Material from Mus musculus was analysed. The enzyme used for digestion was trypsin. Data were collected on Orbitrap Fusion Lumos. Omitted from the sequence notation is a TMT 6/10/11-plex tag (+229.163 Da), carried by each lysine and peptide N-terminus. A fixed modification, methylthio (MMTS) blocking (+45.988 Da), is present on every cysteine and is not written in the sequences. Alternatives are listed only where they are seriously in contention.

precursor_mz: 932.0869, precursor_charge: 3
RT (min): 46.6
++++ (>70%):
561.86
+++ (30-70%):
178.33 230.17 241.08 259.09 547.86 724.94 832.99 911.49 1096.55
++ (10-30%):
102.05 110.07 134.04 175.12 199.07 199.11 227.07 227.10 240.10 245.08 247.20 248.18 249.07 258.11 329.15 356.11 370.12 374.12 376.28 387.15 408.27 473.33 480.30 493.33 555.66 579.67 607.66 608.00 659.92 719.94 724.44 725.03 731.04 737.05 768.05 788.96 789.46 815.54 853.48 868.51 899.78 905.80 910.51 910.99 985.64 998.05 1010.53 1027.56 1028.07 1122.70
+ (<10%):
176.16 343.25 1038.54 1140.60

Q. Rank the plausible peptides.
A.
1. LKDLGHPVEEEDES(+79.97)GDQEDD (firm, 99%)

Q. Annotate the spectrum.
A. 102.05 -> imm. E, 110.07 -> imm. H, 134.04 -> y1, 230.17 -> intact tag, 249.07 -> y2, 343.25 -> b1, 356.11 -> EED-H2O internal, 374.12 -> EED internal, 408.27 -> b3++, 493.33 -> b5++, 561.86 -> b6++, 659.92 -> b8++, 724.44 -> b9++, 724.94 -> b9++ isotope, 788.96 -> b10++, 789.46 -> b10++ isotope, 815.54 -> b3, 853.48 -> b11++, 910.99 -> b12++, 911.49 -> b12++ isotope, 985.64 -> b5, 1038.54 -> b15-H3PO4++, 1122.70 -> b6

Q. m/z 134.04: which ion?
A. m/z 134.04 is y1: the last residue (D), charge 1+.

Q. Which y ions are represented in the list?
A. y1 and y2.